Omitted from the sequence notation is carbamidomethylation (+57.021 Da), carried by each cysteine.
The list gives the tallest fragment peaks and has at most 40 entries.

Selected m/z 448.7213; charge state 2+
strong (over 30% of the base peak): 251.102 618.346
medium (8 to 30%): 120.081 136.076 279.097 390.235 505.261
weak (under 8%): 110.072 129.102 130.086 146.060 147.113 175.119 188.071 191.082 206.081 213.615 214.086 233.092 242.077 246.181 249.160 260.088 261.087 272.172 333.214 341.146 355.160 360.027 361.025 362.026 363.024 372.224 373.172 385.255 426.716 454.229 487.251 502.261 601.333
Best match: DYLDGSVK
Chance of being right: 99%
Runners-up: none in contention
Mods: none
Calculated monoisotopic mass: 895.4287 Da
Bond coverage: 6 of 7
Neutral mass: 895.428 Da
Annotation:
y1-H2O	129.10
y1-NH3	130.09
imm. Y	136.08
y1	147.11
internal DGS-H2O	242.08
y2	246.18
a2	251.10
internal DGS	260.09
b2-H2O	261.09
b2	279.10
y3	333.21
y4-H2O	372.22
internal LDGS	373.17
y4	390.24
y5-H2O	487.25
y5	505.26
y6	618.35

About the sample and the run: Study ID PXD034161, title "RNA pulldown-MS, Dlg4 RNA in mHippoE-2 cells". This sample is of Mus musculus origin. Sample details: strain: mHippoE-2; material: hippocampal cell line lysate; extract: RNA pulldown, streptavidin-agarose, biotin elution. Digestion: trypsin. What were the spectra measured on? Q Exactive HF.